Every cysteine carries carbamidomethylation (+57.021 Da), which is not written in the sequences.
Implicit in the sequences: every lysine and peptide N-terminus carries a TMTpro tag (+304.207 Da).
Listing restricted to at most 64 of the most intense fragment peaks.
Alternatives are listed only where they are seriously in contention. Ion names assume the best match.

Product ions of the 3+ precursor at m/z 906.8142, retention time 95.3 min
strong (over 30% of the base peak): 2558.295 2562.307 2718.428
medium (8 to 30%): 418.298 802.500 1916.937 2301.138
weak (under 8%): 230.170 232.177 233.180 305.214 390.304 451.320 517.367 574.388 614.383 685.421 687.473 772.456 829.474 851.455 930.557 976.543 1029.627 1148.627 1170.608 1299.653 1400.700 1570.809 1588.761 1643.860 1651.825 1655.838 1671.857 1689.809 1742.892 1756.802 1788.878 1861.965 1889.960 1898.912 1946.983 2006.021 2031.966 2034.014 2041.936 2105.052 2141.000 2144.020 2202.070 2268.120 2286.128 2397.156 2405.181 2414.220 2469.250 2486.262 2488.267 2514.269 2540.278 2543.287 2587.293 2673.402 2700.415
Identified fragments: 451.320 -> y1+, 614.383 -> y2+, 685.421 -> y3+, 772.456 -> y4+, 829.474 -> y5+, 976.543 -> y6+, 1148.627 -> y8+, 1299.653 -> y9+, 1400.700 -> y10+, 1588.761 -> y12+, 1689.809 -> y13+, 1788.878 -> y14+, 1916.937 -> y15+, 2031.966 -> y16+, 2202.070 -> y18+, 2301.138 -> y19+, 418.298 -> b1+, 517.367 -> b2+, 574.388 -> b3+, 687.473 -> b4+, 802.500 -> b5+, 930.557 -> b6+, 1029.627 -> b7+, 1570.809 -> b12+, 1671.857 -> b13+, 1742.892 -> b14+, 1889.960 -> b15+, 1946.983 -> b16+, 2034.014 -> b17+, 2105.052 -> b18+, 2268.120 -> b19+, 1898.912 -> y15-H2O+, 390.304 -> a1+, 1643.860 -> a13+, 1861.965 -> a15+, 2006.021 -> a17+, 2718.428 -> prec+, 305.214 -> tag ion
Proposed peptides:
* IVGLDQVTGMTETAFGSAYK plus a sodium ion in place of a proton (+21.982 Da), site not determined (90%)
Taxon: Rattus norvegicus; Neutral mass: 2717.421 Da

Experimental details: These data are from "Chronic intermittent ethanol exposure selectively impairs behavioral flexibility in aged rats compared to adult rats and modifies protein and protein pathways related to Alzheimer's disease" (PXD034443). Sample species: Rattus norvegicus. Recorded for this sample: material: hippocampus; time: aged (70 weeks old at start); tmt mix: ethanol gavage and water gavage rats; fraction: 12. The proteins underwent trypsin digestion. The experiment used Q Exactive HF as its mass spectrometer.